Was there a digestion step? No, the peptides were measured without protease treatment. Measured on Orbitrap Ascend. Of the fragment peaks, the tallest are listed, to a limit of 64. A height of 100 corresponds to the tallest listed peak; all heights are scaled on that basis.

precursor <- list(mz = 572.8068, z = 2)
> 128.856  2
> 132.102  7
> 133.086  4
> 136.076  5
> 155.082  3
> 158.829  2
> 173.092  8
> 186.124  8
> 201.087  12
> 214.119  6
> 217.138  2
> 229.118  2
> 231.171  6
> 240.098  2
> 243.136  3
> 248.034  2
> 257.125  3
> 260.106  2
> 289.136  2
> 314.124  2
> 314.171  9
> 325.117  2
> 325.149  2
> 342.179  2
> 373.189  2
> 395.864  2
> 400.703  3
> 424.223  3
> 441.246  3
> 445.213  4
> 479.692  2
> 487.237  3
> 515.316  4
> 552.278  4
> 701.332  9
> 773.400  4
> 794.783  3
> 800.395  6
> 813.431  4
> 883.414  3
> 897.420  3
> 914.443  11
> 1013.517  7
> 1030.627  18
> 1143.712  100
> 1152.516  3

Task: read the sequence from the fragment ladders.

The 2+ precursor ion, m/z 572.8068, has neutral mass 1143.599 Da.

b series, read from the N-terminus, beginning at a proton (1.007):
b2 201.087: +200.080 = a gap that may be A + E, or C + P (this step gives no order)
b3 314.171: +113.084 = L/I
b4 445.213: +131.042 = M
b6 701.332: +256.119 = possibly Q + Q
b7 800.395: +99.063 = V
b8 914.443: +114.048 = N
b9 1013.517: +99.074 = V
MH+ - H2O - last b ion: 113.08 = L/I

That gives <200.080>LM<256.119>VNVL; these steps do not settle the rest. L stands for leucine or isoleucine, which have the same mass.

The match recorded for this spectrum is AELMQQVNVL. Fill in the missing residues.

- AE: calculated 200.080, observed 200.080
- QQ: calculated 256.117, observed 256.119
The peptide's calculated mass is 1143.596 Da.

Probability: 0.99
Peak labels: 132.102 [y1] | 231.171 [y2] | 201.087 [b2] | 314.171 [b3] | 445.213 [b4] | 701.332 [b6] | 800.395 [b7] | 914.443 [b8] | 1013.517 [b9] | 897.420 [b8-NH3] | 173.092 [a2] | 342.179 [int QVN] | 373.189 [int LMQ] | 441.246 [int QVNV] | 487.237 [int MQQV]